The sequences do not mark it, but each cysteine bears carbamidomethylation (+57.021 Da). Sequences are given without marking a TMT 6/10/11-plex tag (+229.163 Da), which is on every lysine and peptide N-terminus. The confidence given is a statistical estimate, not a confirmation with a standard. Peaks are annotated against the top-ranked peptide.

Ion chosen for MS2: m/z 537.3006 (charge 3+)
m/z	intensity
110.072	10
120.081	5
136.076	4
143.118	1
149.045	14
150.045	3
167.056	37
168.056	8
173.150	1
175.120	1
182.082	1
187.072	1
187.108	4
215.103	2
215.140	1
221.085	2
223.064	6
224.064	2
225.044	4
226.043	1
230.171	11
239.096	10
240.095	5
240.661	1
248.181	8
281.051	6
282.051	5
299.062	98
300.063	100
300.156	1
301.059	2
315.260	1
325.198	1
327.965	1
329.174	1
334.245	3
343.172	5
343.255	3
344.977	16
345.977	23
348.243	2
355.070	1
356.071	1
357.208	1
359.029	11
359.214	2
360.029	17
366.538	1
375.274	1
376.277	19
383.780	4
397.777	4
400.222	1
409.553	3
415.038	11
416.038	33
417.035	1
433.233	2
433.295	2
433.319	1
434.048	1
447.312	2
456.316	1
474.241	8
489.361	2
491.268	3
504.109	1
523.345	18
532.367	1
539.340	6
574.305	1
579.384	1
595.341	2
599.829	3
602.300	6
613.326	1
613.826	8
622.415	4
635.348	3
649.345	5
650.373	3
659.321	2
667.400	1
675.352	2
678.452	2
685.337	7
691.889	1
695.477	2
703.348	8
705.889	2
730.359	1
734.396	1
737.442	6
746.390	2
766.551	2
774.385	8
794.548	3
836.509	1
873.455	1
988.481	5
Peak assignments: 376.277: y1; 523.345: y2; 622.415: y3; 737.442: y4; 836.509: y5; 359.214: b1; 474.241: b2; 602.300: b3; 703.348: b4; 774.385: b5; 873.455: b6; 988.481: b7; 685.337: b4-H2O; 574.305: a3; 675.352: a4; 746.390: a5; 120.081: immonium F; 230.171: intact tag
Candidate sequences:
* EN(deam)QTAVDVFK	98%
Modifications: deamidation on N2; Molecular formula: C66[13C]8H118N14[15N]2O23; Precursor error: +2.2 ppm; Matched intensity: 17%; Protein match: GTP-binding protein Rheb (Rheb, Q921J2); Neutral mass: 1608.880 Da

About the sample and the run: Sample from Mus musculus. The study examines signaling changes underlying beta-cell dysfunction in obese diabetic db/db mice and their recovery toward a normal phenotype when moved from a hyperglycemic to a euglycemic environment. Pancreatic islets from db/db and wild-type mice were profiled by TMT-based quantitative phosphoproteomics and sialylated N-glycopeptide proteomics. Islet proteins digested, TMT labeled, sequential TiO2 enrichment of phosphopeptides and formerly sialylated N-linked glycopeptides; LC-MS/MS on Orbitrap Fusion Lumos and Q Exactive HF. Recorded for this sample: strain: C57BL/6J; material: pancreatic islets.